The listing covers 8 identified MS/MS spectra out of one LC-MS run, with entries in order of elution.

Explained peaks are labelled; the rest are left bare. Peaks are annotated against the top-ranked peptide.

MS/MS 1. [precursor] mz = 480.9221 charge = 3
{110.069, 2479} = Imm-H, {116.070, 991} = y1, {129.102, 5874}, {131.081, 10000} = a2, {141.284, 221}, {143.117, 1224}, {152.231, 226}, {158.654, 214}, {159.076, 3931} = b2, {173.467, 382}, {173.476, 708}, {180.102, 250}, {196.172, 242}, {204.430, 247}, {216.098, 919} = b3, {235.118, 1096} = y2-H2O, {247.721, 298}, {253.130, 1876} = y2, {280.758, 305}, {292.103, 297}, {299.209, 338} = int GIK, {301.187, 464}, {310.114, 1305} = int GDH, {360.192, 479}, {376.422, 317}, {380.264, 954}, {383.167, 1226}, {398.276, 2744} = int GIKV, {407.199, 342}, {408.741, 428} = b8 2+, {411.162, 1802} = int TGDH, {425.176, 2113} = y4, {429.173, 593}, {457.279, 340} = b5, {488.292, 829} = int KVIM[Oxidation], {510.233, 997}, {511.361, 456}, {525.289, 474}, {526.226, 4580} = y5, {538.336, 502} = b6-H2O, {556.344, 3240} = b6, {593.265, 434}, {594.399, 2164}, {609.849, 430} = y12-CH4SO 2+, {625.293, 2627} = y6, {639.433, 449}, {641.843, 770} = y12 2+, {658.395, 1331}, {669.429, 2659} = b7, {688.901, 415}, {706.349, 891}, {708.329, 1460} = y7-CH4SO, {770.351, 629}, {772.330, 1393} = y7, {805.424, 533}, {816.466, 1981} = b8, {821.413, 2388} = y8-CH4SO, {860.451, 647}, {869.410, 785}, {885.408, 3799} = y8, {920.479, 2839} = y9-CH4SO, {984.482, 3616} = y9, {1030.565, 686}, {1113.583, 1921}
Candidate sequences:
- SAGIKVIM[Oxidation]VTGDHP - 99%
Elemental formula: C62H105N17O20S; Bond coverage: 10 of 13; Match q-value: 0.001; Measured neutral mass: 1439.744 Da; Order taken from the database: S1-A2, I4-K5, G11-D12

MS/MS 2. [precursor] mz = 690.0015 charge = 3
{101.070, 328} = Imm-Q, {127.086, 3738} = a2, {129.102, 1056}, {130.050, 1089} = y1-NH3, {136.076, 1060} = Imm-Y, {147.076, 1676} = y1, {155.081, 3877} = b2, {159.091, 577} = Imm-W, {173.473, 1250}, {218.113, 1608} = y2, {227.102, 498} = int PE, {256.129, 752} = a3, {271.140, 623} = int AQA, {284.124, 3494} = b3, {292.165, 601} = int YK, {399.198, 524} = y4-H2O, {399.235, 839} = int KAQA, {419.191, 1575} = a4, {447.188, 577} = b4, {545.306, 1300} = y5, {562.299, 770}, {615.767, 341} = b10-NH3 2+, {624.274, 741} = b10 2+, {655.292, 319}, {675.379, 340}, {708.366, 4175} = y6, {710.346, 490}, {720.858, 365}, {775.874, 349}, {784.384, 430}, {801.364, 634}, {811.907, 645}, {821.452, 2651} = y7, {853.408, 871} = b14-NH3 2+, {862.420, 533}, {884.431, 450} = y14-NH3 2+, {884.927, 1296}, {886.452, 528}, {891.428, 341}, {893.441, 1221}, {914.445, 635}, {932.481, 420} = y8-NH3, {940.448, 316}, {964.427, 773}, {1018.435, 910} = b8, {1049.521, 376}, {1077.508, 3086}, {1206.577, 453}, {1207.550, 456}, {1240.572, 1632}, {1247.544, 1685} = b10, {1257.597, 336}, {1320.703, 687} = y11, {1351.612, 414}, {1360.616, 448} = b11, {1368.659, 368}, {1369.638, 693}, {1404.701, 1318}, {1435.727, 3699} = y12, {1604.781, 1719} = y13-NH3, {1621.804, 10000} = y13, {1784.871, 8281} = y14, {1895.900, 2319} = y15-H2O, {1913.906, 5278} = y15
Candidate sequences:
- GPEYWDRNTQIYKAQAQ - 99%
Elemental formula: C92H134N26O29; Bond coverage: 11 of 16; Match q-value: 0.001; Organism: Homo sapiens; Measured neutral mass: 2066.983 Da; Order taken from the database: G1-P2, R7-N8, T9-Q10, K13-Q15

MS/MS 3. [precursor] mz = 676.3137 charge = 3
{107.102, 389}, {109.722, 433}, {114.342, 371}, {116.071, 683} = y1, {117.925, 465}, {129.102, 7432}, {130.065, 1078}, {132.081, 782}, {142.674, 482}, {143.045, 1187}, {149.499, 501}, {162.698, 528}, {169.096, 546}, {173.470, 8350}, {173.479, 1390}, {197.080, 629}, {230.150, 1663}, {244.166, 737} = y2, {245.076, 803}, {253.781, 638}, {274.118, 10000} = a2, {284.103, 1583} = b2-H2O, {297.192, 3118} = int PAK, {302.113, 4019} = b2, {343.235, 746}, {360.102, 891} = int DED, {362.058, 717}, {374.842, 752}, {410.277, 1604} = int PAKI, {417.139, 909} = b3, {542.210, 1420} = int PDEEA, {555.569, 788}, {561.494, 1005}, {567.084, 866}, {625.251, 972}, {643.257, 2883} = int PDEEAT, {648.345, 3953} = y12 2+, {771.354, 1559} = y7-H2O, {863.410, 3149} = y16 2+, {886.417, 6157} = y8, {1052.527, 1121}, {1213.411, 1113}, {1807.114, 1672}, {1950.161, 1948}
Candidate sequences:
- DWDEDAPAKIPDEEATKP - 90%
Elemental formula: C88H131N21O34; Bond coverage: 6 of 17; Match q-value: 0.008; Organism: Homo sapiens; Measured neutral mass: 2025.919 Da; Order taken from the database: D1-W2, E4-A6, P7-I10, P11-T16

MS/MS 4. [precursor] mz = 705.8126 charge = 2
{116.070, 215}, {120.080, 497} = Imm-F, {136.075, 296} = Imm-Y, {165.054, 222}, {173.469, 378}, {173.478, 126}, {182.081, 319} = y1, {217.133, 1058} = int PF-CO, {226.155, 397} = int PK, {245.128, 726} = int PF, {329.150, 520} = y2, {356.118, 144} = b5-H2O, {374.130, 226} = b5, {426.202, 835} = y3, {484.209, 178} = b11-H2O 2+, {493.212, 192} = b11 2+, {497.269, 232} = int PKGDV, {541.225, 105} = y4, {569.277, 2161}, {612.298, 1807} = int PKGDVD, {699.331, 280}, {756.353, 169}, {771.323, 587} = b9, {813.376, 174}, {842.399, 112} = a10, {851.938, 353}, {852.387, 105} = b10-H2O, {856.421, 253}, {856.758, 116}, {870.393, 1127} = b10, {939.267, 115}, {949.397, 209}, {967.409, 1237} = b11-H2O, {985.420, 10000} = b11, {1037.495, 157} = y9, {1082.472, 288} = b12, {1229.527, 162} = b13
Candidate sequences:
- DGGGSPKGDVDPFY - 90%
Elemental formula: C62H87N15O23; Bond coverage: 6 of 13; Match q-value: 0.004; Organism: Homo sapiens; Measured neutral mass: 1409.611 Da; Order taken from the database: D1-S5, P6-D9

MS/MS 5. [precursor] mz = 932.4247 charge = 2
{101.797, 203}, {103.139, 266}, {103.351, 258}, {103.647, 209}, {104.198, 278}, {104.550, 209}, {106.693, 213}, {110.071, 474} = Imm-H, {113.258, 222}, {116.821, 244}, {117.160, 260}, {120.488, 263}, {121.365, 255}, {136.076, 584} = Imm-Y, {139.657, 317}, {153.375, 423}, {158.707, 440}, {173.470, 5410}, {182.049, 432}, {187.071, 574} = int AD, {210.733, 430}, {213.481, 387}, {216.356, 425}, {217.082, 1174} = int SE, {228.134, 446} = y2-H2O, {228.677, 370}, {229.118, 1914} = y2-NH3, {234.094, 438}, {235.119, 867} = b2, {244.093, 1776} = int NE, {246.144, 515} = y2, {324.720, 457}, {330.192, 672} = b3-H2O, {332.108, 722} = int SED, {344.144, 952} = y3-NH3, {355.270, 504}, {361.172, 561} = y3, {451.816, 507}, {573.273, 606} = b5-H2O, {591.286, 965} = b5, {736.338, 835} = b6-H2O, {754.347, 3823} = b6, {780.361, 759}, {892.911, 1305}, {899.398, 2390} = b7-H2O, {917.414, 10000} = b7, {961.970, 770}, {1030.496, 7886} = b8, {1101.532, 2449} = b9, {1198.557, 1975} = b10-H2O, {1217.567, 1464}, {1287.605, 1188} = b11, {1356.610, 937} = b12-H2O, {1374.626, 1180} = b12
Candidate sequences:
- HPINEYYIADASEDQV - 99%
Elemental formula: C82H118N20O30; Bond coverage: 10 of 15; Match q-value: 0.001; Organism: Homo sapiens; Measured neutral mass: 1862.835 Da; Order taken from the database: H1-P2, I3-E5, D10-A11, Q15-V16

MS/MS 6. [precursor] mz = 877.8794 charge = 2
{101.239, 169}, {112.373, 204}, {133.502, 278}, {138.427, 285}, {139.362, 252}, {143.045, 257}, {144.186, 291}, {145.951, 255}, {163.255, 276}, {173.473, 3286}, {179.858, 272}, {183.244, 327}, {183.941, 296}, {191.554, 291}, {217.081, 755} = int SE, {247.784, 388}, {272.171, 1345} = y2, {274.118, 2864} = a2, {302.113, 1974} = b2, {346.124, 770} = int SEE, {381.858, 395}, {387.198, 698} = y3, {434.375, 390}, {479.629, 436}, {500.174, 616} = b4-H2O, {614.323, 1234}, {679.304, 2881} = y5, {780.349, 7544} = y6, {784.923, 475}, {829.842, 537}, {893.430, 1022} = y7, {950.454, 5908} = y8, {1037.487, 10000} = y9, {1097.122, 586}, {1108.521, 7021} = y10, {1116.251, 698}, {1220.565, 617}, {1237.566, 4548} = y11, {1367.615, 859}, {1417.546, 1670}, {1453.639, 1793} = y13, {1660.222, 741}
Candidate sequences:
- DWSEEASGITYEDRP - 99%
Elemental formula: C75H107N19O30; Bond coverage: 10 of 14; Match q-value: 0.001; Organism: Homo sapiens; Measured neutral mass: 1753.744 Da; Order taken from the database: D1-W2, S3-E4, Y11-E12, R14-P15

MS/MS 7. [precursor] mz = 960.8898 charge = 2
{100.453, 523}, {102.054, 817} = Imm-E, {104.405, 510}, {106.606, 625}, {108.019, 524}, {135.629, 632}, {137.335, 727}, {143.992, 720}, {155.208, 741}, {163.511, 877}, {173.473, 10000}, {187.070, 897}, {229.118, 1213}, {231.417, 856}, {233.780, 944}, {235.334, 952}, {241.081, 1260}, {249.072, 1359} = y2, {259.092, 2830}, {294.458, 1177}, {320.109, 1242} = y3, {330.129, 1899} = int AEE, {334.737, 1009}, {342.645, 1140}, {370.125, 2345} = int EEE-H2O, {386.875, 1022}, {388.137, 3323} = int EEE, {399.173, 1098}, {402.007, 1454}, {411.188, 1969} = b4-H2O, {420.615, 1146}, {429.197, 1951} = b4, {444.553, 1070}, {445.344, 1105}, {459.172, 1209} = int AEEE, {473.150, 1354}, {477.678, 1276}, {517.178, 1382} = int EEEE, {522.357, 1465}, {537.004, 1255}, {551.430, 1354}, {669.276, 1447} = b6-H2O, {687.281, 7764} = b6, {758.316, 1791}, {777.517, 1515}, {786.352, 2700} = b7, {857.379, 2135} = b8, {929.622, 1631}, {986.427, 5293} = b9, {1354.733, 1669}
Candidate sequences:
- VAEEEEVAEVEEEEADD - 90%
Elemental formula: C77H117N17O40; Bond coverage: 7 of 16; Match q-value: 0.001; Organism: Homo sapiens; Measured neutral mass: 1919.765 Da; Order taken from the database: V1-E4, V10-E14

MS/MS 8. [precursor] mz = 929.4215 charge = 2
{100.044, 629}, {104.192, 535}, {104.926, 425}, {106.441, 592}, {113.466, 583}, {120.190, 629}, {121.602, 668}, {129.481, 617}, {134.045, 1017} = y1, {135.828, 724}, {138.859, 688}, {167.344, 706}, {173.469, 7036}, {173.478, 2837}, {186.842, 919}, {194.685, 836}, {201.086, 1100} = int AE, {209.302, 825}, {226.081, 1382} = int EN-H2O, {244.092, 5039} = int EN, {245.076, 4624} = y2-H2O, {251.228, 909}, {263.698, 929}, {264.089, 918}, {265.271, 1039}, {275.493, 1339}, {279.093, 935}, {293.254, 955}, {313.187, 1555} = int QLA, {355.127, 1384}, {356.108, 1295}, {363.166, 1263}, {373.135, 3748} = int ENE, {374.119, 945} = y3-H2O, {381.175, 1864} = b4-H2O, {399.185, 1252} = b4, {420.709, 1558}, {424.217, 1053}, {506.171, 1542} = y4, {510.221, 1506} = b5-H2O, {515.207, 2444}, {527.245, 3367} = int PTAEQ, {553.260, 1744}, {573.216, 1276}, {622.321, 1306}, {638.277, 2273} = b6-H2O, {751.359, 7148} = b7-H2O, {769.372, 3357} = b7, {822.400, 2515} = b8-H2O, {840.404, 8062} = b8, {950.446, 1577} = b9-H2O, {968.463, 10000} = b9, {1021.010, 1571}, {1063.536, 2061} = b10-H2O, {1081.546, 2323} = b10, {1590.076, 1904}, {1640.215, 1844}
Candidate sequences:
- EPTAEQLAQIAAENEED - 90%
Elemental formula: C76H120N20O34; Bond coverage: 7 of 16; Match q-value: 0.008; Organism: Homo sapiens; Measured neutral mass: 1856.828 Da; Order taken from the database: E1-A4, E5-L7, A11-E13, N14-E16

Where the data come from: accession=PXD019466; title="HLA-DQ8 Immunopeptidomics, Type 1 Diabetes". The material is from Homo sapiens. Cells lysed, HLA-DQ purified with anti-DQ antibody (SPV-L3), peptides eluted with acetic acid, RP-HPLC fractionated, concatenated fractions analysed by nanoLC on Orbitrap Fusion, data-dependent acquisition. Recorded for this sample: material: B lymphoblastoid cells (EBV-transformed), HLA-DQ8 immunopurified peptides; extract: anti-HLA-DQ immunoaffinity, acid elution. The samples were not digested with a protease. The instrument used was Orbitrap Fusion.